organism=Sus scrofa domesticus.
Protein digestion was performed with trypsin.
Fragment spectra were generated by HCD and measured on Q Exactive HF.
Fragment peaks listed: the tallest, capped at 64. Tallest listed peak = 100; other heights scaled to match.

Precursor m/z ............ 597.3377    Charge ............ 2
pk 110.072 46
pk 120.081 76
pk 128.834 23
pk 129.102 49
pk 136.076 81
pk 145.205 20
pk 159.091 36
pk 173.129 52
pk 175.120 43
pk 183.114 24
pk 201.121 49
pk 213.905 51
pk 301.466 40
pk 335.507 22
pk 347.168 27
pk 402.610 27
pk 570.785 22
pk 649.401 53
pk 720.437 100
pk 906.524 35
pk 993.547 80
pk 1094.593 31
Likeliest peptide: VTSWATLFLR 99%
Monoisotopic mass: 1192.6604 Da
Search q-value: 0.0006
Measured neutral mass: 1192.661 Da
Residues whose order the peaks leave open: T6-L9
Matched peaks: 120.08 -> F immonium | 159.09 -> W immonium | 173.13 -> a2 | 175.12 -> y1 | 183.11 -> b2-H2O | 201.12 -> b2 | 649.40 -> y5 | 720.44 -> y6 | 906.52 -> y7 | 993.55 -> y8 | 1094.59 -> y9